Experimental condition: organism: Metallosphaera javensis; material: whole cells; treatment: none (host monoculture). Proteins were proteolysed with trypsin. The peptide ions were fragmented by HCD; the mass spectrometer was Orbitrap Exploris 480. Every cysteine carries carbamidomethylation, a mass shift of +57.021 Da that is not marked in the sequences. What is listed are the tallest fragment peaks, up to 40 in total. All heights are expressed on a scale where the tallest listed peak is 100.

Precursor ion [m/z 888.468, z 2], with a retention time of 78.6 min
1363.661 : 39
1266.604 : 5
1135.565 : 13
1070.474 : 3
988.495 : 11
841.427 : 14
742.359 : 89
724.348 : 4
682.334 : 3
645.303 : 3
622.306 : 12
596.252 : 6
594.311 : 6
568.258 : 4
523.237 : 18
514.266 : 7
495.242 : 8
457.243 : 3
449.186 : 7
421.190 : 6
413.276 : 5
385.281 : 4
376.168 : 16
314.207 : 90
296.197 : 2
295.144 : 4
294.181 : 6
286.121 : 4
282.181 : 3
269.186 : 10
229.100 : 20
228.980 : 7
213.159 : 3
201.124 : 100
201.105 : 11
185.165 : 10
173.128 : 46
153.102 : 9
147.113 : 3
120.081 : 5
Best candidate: SILVPMFFVPMGYFK (prob. 99%)
PTMs: none | Chemical formula: C89H130N16O18S2
Assignments: {"120.081": "imm(F)", "147.113": "y1+", "173.128": "a2+", "185.165": "internal-LV-CO", "201.105": "internal-PM-CO", "201.124": "b2+", "213.159": "internal-LV", "229.100": "internal-PM", "286.121": "internal-PMG", "294.181": "y2+", "295.144": "internal-FF", "296.197": "b3-H2O+", "314.207": "b3+", "376.168": "internal-PMF", "385.281": "a4+", "413.276": "b4+", "449.186": "internal-PMGY", "457.243": "y3+", "514.266": "y4+", "523.237": "internal-PMFF", "596.252": "internal-PMGYF", "622.306": "internal-PMFFV", "645.303": "y5+", "682.334": "y11++", "742.359": "y6+", "841.427": "y7+", "988.495": "y8+", "1135.565": "y9+", "1266.604": "y10+", "1363.661": "y11+"}